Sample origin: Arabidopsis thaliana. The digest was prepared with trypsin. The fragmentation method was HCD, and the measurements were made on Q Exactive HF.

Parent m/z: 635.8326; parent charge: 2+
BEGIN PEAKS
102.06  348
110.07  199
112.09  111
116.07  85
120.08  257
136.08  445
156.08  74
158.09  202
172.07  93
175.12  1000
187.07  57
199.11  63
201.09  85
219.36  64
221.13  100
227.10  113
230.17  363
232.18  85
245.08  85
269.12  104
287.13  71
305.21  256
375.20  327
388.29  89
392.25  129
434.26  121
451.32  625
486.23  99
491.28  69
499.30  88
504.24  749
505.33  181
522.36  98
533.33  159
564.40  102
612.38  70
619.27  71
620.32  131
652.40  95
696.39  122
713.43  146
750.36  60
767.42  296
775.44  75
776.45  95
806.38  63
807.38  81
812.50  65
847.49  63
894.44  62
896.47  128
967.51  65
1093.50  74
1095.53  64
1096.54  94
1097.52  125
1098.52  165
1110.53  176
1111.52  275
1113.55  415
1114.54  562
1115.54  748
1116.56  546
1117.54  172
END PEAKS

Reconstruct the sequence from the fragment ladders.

Precursor m/z 635.8326, charge 2+, neutral mass 1269.651 Da.

y series, read from the C-terminus, starting from water plus a proton (19.018):
y1 175.12: +156.10 = R
y3 375.20: +200.08 = possibly A + E (order not shown)
y4 504.24: +129.04 = E
y5 619.27: +115.03 = D
Interval from the last y ion to the full peptide (MH+): 651.39 = an unassigned stretch

b series, N-terminal residue first, counted from a proton (1.007):
b1 392.25: +391.24 = S with the terminal +304.21
b2 505.33: +113.08 = L/I
b3 652.40: +147.07 = F
b4 767.42: +115.02 = D
b5 896.47: +129.05 = E
b6 967.51: +71.04 = A
b7 1096.54: +129.03 = E
Subtracting water and the last b ion from MH+: 156.11 = R

The match is the peptide [TMTpro]-SLFDEAER. Its calculated mass is 1269.653 Da. The ladders do not distinguish L from I.

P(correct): 0.99
Peak assignments: 175.12: y1; 375.20: y3; 504.24: y4; 619.27: y5; 392.25: b1; 505.33: b2; 652.40: b3; 767.42: b4; 896.47: b5; 967.51: b6; 1096.54: b7; 158.09: y1-NH3; 287.13: y2-NH3; 486.23: y4-H2O; 102.06: immonium E; 112.09: immonium R-NH3; 120.08: immonium F; 305.21: whole tag